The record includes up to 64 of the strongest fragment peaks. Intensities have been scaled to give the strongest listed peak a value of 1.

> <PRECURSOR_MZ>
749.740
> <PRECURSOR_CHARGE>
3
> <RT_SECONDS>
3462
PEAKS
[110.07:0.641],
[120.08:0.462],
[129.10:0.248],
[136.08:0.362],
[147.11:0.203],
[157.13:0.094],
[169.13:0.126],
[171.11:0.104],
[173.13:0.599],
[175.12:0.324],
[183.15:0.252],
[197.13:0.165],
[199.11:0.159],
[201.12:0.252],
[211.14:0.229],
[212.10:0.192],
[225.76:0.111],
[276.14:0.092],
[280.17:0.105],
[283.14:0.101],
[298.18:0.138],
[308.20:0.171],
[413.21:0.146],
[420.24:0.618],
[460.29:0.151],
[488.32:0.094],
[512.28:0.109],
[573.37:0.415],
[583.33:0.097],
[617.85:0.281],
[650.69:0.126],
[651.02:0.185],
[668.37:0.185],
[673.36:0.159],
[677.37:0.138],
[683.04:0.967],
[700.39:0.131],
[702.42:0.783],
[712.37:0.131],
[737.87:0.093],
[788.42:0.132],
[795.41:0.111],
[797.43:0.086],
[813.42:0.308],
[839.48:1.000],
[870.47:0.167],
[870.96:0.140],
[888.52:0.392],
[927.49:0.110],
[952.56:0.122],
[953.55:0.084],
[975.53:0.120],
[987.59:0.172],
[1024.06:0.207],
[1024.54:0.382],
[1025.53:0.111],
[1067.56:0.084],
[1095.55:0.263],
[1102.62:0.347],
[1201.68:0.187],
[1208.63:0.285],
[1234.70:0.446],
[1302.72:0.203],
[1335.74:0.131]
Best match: SLPPLFQETPNAIHELTIAR - 99%
PTMs: none
Elemental formula: C102H163N27O30
Theoretical neutral mass: 2246.2059 Da
Cleavages seen: 11 of 19
Precursor neutral mass: 2246.198 Da
Ions assigned: 110.07 (imm(H)) | 120.08 (imm(F)) | 171.11 (TP-28 internal) | 173.13 (a2) | 175.12 (y1) | 183.15 (LP-28 internal) | 199.11 (TP internal) | 201.12 (b2) | 211.14 (LP internal) | 212.10 (PN internal) | 276.14 (FQ internal) | 280.17 (b3-18) | 283.14 (PNA internal) | 298.18 (b3) | 308.20 (LPP internal) | 420.24 (y7(2+)) | 460.29 (y4) | 573.37 (y5) | 583.33 (PPLFQ internal) | 617.85 (y11(2+)) | 668.37 (y12(2+)) | 683.04 (y18(3+)) | 702.42 (y6) | 712.37 (PPLFQE internal) | 788.42 (y14-17(2+)) | 839.48 (y7) | 870.47 (y15(2+)) | 952.56 (y8) | 975.53 (y17(2+)) | 1024.06 (y18(2+)) | 1234.70 (y11) | 1335.74 (y12)
Likely interfering peptide: VPTVDVSVVDLTVR (2+), giving 197.13 (b2) | 488.32 (y4) | 888.52 (y8) | 987.59 (y9) | 1102.62 (y10) | 1201.68 (y11)

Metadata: Protein digestion was performed with trypsin. The fragments were produced by HCD.